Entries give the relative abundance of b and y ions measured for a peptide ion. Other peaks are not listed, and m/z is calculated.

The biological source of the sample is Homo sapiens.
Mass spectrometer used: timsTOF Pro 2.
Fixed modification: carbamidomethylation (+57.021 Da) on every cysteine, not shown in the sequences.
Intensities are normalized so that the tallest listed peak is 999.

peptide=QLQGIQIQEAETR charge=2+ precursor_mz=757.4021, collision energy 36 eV
242.150 / 254 <b2>
276.167 / 290 <y2>
370.208 / 300 <b3>
405.209 / 264 <y3>
427.230 / 52 <b4>
476.246 / 461 <y4>
540.314 / 497 <b5>
605.289 / 305 <y5>
668.373 / 238 <b6>
733.348 / 999 <y6>
781.457 / 259 <b7>
846.432 / 575 <y7>
909.515 / 248 <b8>
974.490 / 652 <y8>
1087.574 / 223 <y9>
1109.595 / 176 <b10>
1144.596 / 513 <y10>
1272.654 / 274 <y11>
1385.738 / 326 <y12>

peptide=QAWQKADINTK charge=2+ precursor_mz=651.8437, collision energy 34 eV
362.203 / 801 <y3>
386.182 / 558 <b3>
475.287 / 929 <y4>
590.314 / 128 <y5>
642.336 / 441 <b5>
661.352 / 999 <y6>
713.373 / 430 <b6>
789.446 / 743 <y7>
828.400 / 430 <b7>
917.505 / 639 <y8>
941.484 / 534 <b8>
1055.527 / 801 <b9>
1103.584 / 859 <y9>
1156.575 / 674 <b10>
1174.621 / 360 <y10>

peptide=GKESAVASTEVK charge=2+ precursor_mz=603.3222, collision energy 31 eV
246.181 / 726 <y2>
315.166 / 490 <b3>
402.198 / 386 <b4>
473.235 / 575 <b5>
476.271 / 509 <y4>
563.304 / 490 <y5>
572.304 / 575 <b6>
634.341 / 481 <y6>
643.341 / 405 <b7>
733.409 / 641 <y7>
804.446 / 462 <y8>
831.421 / 405 <b9>
891.478 / 424 <y9>
960.463 / 405 <b10>
1020.521 / 999 <y10>
1059.532 / 320 <b11>

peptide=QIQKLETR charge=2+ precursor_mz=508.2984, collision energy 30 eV
242.150 / 342 <b2>
276.167 / 618 <y2>
370.208 / 355 <b3>
405.209 / 401 <y3>
498.303 / 263 <b4>
518.293 / 920 <y4>
646.388 / 999 <y5>
740.430 / 72 <b6>
774.447 / 959 <y6>
887.531 / 270 <y7>